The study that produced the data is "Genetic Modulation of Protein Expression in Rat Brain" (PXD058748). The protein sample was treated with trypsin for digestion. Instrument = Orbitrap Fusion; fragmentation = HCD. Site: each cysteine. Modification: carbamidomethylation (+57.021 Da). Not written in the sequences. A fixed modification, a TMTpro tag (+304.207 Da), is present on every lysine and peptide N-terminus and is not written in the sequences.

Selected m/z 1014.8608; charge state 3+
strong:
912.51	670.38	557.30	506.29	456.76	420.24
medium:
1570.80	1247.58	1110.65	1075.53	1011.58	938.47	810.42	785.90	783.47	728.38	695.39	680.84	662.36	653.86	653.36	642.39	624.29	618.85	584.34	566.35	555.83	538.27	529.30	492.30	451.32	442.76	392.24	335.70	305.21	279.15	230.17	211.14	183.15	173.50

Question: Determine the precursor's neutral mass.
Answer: Neutral mass: 3041.561 Da; formula: (m/z − 1.00728) × 3.

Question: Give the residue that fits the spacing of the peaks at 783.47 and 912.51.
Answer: The residue mass of glutamate (E) is 129.04, which matches the gap of 129.04.

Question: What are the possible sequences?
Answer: DHIIEVVGSSMPLIGDHQDEDK, secure, 99%

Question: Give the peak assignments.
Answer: {"b5++": 456.76, "b2": 557.30, "b6++": 506.29, "b1": 420.24, "b3": 670.38, "b5": 912.51, "y1": 451.32, "b4": 783.47, "y4": 810.42, "b6": 1011.58, "y11++": 785.90, "b4++": 392.24, "b3++": 335.70, "y6++": 538.27, "y8": 1247.58, "y6": 1075.53, "b8++": 584.34, "b10-H2O++": 662.36, "y3": 695.39, "b7++": 555.83, "y5": 938.47, "a3": 642.39, "b7": 1110.65, "int(PL)": 211.14, "b2++": 279.15, "whole tag": 305.21, "y11": 1570.80, "b9-H2O++": 618.85, "y2": 566.35, "int(PL-CO)": 183.15, "y8++": 624.29, "y9++": 680.84, "a2": 529.30}

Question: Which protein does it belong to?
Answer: Synapsin-1 (Syn1, P09951), residues 382 to 403.

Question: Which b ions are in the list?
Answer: b1, b2, b3, b4, b5, b6, b7 and b8.

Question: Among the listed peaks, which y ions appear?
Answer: y1, y2, y3, y4, y5, y6, y8, y9 and y11.

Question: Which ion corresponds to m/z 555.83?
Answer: mz=555.83; ion=b7++; description=the first 7 residues (DHIIEVV), charge 2+